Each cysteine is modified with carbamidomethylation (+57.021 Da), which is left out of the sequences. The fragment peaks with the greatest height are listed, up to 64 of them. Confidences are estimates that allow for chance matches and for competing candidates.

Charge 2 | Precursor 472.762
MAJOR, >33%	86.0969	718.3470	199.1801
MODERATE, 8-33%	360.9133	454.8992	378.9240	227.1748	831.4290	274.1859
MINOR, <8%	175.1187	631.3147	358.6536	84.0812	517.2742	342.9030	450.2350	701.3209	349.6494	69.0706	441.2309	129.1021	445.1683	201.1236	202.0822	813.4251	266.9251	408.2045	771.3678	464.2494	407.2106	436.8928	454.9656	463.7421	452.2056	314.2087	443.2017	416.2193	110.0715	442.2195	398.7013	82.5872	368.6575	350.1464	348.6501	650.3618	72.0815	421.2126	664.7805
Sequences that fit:
1. ILSNNEVR, very strong
Elemental formula: C39H69N13O14; Explained intensity: 73%; Bond coverage: 6 of 7; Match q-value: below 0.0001; Protein match: DNA gyrase subunit B (gyrB, A0ABN3ZGD7); Location: 465-472; Measured neutral mass: 943.509 Da; Order taken from the database: N5-E6
Peak annotations: 72.0815: imm(V), 86.0969: imm(L/I), 175.1187: y1, 199.1801: a2, 201.1236: int LS, 202.0822: int SN, 227.1748: b2, 274.1859: y2, 314.2087: b3, 407.2106: y7-H2O++, 416.2193: y7++, 445.1683: int SNNE, 464.2494: prec-NH3++, 517.2742: y4, 631.3147: y5, 701.3209: y6-NH3, 718.3470: y6, 813.4251: y7-H2O, 831.4290: y7

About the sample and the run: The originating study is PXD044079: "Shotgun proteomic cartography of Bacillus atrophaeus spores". The sample under study is from Bacillus atrophaeus ATCC 9372. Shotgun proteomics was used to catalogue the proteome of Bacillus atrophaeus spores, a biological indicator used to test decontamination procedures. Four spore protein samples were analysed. Digestion protease: trypsin. Instrument | Q Exactive HF.